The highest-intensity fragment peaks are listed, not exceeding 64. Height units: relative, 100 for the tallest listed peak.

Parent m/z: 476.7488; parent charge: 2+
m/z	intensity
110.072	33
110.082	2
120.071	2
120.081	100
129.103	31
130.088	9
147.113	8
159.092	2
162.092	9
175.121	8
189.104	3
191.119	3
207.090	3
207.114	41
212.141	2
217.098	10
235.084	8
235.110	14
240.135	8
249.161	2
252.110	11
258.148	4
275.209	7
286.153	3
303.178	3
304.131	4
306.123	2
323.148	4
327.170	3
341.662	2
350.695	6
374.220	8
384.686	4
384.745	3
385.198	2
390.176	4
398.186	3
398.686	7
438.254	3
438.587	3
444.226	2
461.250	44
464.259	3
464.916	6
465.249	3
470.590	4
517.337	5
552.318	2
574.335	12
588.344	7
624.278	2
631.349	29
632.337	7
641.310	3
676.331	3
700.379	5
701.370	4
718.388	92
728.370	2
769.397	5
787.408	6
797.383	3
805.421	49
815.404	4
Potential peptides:
1. FSSGLSAQR (prob. 99%)
Modifications: none
Elemental formula: C40H65N13O14
Calculated mass: 951.4774 Da
Mass error: +5.9 ppm
Bonds covered: 8 of 8
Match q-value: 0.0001
Protein: Succinate--CoA ligase [ADP-forming] subunit alpha (sucD, A0A8S0VX09)
Protein positions: 298-306
Annotation:
110.072	33	none
110.082	2	none
120.071	2	none
120.081	100	imm. F
129.103	31	none
130.088	9	none
147.113	8	none
159.092	2	none
162.092	9	none
175.121	8	y1
189.104	3	none
191.119	3	none
207.090	3	none
207.114	41	a2
212.141	2	none
217.098	10	b2-H2O
235.084	8	none
235.110	14	b2
240.135	8	int(SGL-H2O)
249.161	2	none
252.110	11	none
258.148	4	int(SGL)
275.209	7	none
286.153	3	y2-NH3
303.178	3	y2
304.131	4	b3-H2O
306.123	2	none
323.148	4	none
327.170	3	none
341.662	2	none
350.695	6	y7-H2O++
374.220	8	y3
384.686	4	none
384.745	3	none
385.198	2	none
390.176	4	none
398.186	3	none
398.686	7	none
438.254	3	none
438.587	3	none
444.226	2	y4-NH3
461.250	44	y4
464.259	3	none
464.916	6	none
465.249	3	none
470.590	4	none
517.337	5	none
552.318	2	none
574.335	12	y5
588.344	7	none
624.278	2	none
631.349	29	y6
632.337	7	none
641.310	3	none
676.331	3	none
700.379	5	y7-H2O
701.370	4	y7-NH3
718.388	92	y7
728.370	2	none
769.397	5	none
787.408	6	y8-H2O
797.383	3	none
805.421	49	y8
815.404	4	none

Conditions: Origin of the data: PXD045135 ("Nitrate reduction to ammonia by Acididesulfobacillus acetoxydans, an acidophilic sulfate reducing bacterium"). Source species: Acididesulfobacillus acetoxydans. Recorded for this sample: strain: DSM 29876; material: cells; medium: anoxic basal medium with glycerol and yeast extract; time: mid-exponential phase; treatment: sulfate as electron acceptor (20 mM sulfate). Enzyme used for proteolysis: trypsin. Instrument: Orbitrap Exploris 480; fragmentation: HCD.